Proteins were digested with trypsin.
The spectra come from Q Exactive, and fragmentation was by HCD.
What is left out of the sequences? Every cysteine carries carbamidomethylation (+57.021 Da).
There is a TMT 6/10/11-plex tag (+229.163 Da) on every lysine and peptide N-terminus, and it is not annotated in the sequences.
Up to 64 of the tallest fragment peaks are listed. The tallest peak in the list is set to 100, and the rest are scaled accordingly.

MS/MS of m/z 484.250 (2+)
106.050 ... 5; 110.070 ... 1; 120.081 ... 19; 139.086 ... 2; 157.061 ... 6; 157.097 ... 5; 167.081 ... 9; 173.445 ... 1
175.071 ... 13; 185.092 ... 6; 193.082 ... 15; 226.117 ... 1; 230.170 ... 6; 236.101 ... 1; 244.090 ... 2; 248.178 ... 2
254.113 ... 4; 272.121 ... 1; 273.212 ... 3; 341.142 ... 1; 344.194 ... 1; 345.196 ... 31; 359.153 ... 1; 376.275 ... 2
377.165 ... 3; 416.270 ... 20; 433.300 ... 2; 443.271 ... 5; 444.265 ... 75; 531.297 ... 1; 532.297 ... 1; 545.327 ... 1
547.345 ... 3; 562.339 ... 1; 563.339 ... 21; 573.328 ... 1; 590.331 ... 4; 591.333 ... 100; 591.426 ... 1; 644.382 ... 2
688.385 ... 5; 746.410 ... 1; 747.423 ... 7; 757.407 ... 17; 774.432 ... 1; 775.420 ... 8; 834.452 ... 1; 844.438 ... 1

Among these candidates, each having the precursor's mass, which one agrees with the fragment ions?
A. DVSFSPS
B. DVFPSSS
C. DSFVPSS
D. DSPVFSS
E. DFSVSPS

Option B. Ion matches (b and y): 4 for A, 8 for B, 4 for C, 4 for D and 2 for E.

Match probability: 0.99
Labelled peaks:
y1 106.050
immonium F 120.081
int. PS-CO 157.097
int. PS-H2O 167.081
y2-H2O 175.071
int. PS 185.092
y2 193.082
intact tag 230.170
int. PSS-H2O 254.113
int. PSS 272.121
int. VFP 344.194
b1 345.196
y4-H2O 359.153
y4 377.165
a2 416.270
b2 444.265
a3 563.339
b3-H2O 573.328
b3 591.333
b4 688.385
a5 747.423
b5-H2O 757.407
b5 775.420
b6-H2O 844.438